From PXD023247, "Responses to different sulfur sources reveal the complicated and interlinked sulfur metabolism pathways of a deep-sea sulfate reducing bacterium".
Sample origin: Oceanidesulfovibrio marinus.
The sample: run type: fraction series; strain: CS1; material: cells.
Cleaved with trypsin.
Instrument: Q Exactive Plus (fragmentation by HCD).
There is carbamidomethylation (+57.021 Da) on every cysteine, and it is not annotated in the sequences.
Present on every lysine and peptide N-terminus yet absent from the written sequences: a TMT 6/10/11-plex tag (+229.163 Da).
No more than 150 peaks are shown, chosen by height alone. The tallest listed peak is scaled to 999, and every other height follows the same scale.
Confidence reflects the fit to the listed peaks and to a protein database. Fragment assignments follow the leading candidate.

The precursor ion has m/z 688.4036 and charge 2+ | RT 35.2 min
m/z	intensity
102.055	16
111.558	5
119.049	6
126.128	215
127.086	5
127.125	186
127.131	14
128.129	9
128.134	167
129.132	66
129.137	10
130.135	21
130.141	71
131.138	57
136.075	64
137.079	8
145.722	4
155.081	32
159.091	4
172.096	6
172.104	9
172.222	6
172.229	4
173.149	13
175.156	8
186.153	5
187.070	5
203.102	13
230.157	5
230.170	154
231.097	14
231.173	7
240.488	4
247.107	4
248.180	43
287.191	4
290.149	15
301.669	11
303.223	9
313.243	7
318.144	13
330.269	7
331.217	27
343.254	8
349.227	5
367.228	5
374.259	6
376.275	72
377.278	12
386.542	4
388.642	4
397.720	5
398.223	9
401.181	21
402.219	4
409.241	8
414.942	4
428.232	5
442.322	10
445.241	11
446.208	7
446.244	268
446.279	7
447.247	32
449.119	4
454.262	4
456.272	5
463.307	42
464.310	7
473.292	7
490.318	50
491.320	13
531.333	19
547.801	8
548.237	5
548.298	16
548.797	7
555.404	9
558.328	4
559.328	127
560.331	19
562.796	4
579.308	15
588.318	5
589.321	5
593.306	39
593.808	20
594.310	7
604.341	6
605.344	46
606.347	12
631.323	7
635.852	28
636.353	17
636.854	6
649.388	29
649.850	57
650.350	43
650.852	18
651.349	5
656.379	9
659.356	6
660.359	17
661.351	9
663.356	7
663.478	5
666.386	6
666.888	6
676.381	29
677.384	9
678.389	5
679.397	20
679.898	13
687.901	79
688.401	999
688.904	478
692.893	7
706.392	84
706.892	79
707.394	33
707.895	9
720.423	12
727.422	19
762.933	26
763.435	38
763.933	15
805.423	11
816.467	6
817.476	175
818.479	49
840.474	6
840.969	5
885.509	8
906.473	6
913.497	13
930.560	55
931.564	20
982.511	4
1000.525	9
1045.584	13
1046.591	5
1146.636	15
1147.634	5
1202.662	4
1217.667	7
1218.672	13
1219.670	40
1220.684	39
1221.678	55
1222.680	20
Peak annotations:
* 688.401 = parent++
* 688.904 = parent++ isotope
* 446.244 = b2
* 126.128 = tag reporter
* 127.125 = tag reporter
* 817.476 = y5
* 128.134 = tag reporter
* 230.170 = cleaved tag
* 559.328 = b3
* 376.275 = y1
* 130.141 = tag reporter
* 129.132 = tag reporter
* 131.138 = tag reporter
* 930.560 = y6
* 818.479 = y5 isotope
* 463.307 = y2
* 447.247 = b2 isotope
* 649.388 = y3
* 331.217 = b1
* 130.135 = tag reporter
* 679.397 = parent-H2O++
* 931.564 = y6 isotope
* 727.422 = b5
* 560.331 = b3 isotope
* 531.333 = a3
* 127.131 = tag reporter
* 913.497 = b6
* 1045.584 = y7
* 679.898 = parent-H2O++ isotope
* 720.423 = y4
* 377.278 = y1 isotope
* 129.137 = tag reporter
* 1000.525 = b7
* 128.129 = tag reporter
* 303.223 = a1
* 656.379 = b4
* 409.241 = y5++
* 446.279 = y2-NH3
* 231.173 = cleaved tag isotope
* 464.310 = y2 isotope
* 1046.591 = y7 isotope
* 428.232 = b2-H2O
* 159.091 = W immonium
* 982.511 = b7-H2O
Interpretation: TDIPAWSK [very high, 99%]
PTMs: only the fixed ones; Elemental formula: C58[13C]8H104N12[15N]2O17; Theoretical neutral mass: 1374.7913 Da; Matched intensity: 69%; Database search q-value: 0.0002; From protein: Sulfurtransferase TusA family protein (DQK91_16360, A0A6P1ZDI1); Organism: Oceanidesulfovibrio marinus; Measured neutral mass: 1374.793 Da; Stretches of unproven order: none